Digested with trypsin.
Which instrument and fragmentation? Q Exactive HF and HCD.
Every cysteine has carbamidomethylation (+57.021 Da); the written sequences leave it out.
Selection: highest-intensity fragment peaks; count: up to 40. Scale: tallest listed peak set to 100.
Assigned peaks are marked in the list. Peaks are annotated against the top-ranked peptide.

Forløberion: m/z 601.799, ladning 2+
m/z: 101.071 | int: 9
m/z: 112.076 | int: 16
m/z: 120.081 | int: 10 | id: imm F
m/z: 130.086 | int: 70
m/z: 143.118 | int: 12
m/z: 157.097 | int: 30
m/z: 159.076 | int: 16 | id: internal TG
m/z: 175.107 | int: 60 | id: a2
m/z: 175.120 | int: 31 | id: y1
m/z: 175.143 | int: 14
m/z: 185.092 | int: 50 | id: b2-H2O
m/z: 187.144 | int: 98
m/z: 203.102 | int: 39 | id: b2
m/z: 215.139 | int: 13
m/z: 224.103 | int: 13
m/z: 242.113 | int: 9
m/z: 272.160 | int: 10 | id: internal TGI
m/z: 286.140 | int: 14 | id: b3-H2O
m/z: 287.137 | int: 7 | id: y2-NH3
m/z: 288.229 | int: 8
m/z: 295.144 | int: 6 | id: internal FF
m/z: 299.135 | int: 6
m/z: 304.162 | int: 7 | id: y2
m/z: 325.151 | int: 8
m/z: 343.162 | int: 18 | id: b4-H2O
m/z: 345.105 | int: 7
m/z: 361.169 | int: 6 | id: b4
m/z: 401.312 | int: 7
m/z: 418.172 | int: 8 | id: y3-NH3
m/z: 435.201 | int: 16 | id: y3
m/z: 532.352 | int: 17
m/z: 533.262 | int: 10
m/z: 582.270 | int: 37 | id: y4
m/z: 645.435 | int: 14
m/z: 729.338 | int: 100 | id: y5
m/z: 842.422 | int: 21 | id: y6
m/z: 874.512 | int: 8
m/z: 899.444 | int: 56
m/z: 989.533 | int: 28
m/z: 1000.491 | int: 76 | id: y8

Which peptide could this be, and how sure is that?
TTTGIFFMER
Reliability: 99%

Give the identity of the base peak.
The ion observed at m/z 729.338 is y5. It represents the last 5 residues (FFMER), charge 1+.

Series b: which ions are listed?
b2 and b4.

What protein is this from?
Dynein gamma chain, flagellar outer arm (ODA2, Q39575), residues 886 to 895.